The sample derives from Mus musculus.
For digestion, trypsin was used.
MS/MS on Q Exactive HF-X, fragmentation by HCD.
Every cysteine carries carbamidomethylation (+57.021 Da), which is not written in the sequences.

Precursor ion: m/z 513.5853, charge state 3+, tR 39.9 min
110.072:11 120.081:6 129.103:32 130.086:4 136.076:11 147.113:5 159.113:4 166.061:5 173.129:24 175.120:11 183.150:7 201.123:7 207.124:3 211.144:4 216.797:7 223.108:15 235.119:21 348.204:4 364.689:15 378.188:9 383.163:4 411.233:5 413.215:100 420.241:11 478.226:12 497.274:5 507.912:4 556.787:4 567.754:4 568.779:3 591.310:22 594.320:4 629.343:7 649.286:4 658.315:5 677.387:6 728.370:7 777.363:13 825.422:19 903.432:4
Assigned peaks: 147.113 y1+ +K, 594.320 y5+, 903.432 y8+ +N(+0.98)GH, 567.754 y10++ +CA, 649.286 y11++ +Y, 129.103 y1-H2O+, 130.086 y1-NH3+, 201.123 y2-NH3+, 507.912 parent-NH3+++, 110.072 immonium H, 120.081 immonium F, 136.076 immonium Y
Best match: KLYCAN(+0.98)GHTFQAK
Probability: 85%
Bonds covered: 5 of 12
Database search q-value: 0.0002
From protein: Protein kinase C iota type (Prkci, Q62074)
Species: Mus musculus
Precursor neutral mass: 1537.734 Da
Residues the ladder does not order: K1-L2, C4-A5, N6-H8, T9-A12